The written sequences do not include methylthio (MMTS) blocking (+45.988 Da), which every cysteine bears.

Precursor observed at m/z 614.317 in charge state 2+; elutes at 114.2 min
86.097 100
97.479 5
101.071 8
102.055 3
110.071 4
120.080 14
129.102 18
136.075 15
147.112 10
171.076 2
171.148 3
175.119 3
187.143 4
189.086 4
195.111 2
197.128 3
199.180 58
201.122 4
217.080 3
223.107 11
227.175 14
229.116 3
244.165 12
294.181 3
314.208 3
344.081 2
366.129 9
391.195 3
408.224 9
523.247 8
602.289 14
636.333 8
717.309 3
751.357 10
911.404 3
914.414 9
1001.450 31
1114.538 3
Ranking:
1. LLSYDIDNFK	firm
PTMs: none
Formula: C57H86N12O18
Theoretical neutral mass: 1226.6183 Da
Share of listed intensity explained: 79%
Backbone bonds with an ion: 9 of 9
Residues whose order the peaks leave open: none
Identified fragments: 147.112 -> y_1, 294.181 -> y_2, 408.224 -> y_3, 523.247 -> y_4, 636.333 -> y_5, 751.357 -> y_6, 914.414 -> y_7, 1001.450 -> y_8, 1114.538 -> y_9, 227.175 -> b_2, 314.208 -> b_3, 129.102 -> y_1-18, 391.195 -> y_3-17, 199.180 -> a_2, 201.122 -> internal LS, 229.116 -> internal DI, 366.129 -> internal SYD, 86.097 -> immonium L/I, 120.080 -> immonium F, 136.075 -> immonium Y

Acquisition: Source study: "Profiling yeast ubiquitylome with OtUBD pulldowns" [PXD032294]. This one is from Saccharomyces cerevisiae. Sample details: material: whole cell lysate, affinity pulldown eluate; medium: YPD; time: mid-exponential phase. The enzyme used for digestion was trypsin. Mass spectrometer: Q Exactive.